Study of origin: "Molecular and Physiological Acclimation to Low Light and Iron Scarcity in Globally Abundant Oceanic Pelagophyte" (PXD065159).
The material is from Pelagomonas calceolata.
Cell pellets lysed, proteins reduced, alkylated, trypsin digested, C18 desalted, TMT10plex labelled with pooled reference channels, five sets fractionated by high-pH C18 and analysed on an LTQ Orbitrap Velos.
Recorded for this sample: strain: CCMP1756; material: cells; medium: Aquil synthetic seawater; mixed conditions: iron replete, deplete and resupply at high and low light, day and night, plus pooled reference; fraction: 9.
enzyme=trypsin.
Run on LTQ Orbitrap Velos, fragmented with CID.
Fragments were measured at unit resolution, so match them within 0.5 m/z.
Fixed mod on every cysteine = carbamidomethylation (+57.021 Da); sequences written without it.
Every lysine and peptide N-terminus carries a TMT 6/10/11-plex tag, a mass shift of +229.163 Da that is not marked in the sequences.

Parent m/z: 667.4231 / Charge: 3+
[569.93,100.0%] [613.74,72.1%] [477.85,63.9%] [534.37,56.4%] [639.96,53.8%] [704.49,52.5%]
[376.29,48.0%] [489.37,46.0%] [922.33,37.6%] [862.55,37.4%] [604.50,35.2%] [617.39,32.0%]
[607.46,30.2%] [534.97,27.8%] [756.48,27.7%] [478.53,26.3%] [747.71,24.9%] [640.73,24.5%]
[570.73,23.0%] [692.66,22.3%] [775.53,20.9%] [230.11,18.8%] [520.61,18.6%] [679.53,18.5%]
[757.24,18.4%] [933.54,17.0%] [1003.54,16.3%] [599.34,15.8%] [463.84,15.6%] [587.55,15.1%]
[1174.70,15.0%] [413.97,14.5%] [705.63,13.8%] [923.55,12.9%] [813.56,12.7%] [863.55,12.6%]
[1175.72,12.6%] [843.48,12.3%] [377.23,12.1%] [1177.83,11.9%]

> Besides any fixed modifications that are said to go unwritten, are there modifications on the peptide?
The answer is no.

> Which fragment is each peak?
y1 +K (376.29) | y2 +I (489.37) | y3 +Q (617.39) | y4 +S (704.49) | y5 +A (775.53) | y6 +S (862.55) | y7 +A (933.54) | y9 +QL (1174.70) | b4^2+ (413.97) | b5^2+ +Q (477.85) | b6^2+ +L (534.37) | b7^2+ +A (569.93) | b8^2+ +S (613.74) | b10^2+ +AS (692.66) | b11^2+ +Q (756.48) | y3-H2O (599.34) | b8-H2O^2+ (604.50) | b9-H2O^2+ (639.96) | b11-H2O^2+ (747.71) | y1 isotope (377.23) | y4 isotope (705.63) | y6 isotope (863.55) | y9 isotope (1175.72)

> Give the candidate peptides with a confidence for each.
{"KAPAQLASASQIK": "secure"}

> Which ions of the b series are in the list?
b4, b5, b6, b7, b8, b10 and b11.

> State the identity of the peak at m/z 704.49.
m/z 704.49 is assigned as y4, that is, the last 4 residues (SQIK), charge 1+.